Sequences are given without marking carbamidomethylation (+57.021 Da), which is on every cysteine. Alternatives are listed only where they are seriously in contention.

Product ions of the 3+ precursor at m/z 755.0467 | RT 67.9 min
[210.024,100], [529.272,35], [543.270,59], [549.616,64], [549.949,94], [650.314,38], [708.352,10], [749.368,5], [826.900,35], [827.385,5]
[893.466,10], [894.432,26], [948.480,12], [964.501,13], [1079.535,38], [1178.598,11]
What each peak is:
mz,ion
708.352,y6
893.466,y8
964.501,y9
1079.535,y10
1178.598,y11
948.480,b8
543.270,b9(2+)
650.314,b11(2+)
749.368,prec-17(3+)
Sequence: YRNIGICAHVDAGKTTTTER
Probability correct: 90%
Mods: only the fixed ones
Formula: C94H155N31O32S
Theoretical neutral mass: 2262.1175 Da
Precursor error: +0.3 ppm
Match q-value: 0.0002
Species: Pseudomonas putida
Precursor neutral mass: 2262.118 Da
Order not shown by the fragments: Y1-A8, G13-K14, T15-R20

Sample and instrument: Derived from Pseudomonas putida KT2440. The sample: strain: PaW85 (KT2440 isogenic); material: whole cells; genotype: wild type; medium: M9 glucose + casamino acids; time: mid-log phase. The protein sample was treated with trypsin for digestion. The instrument was LTQ Orbitrap XL.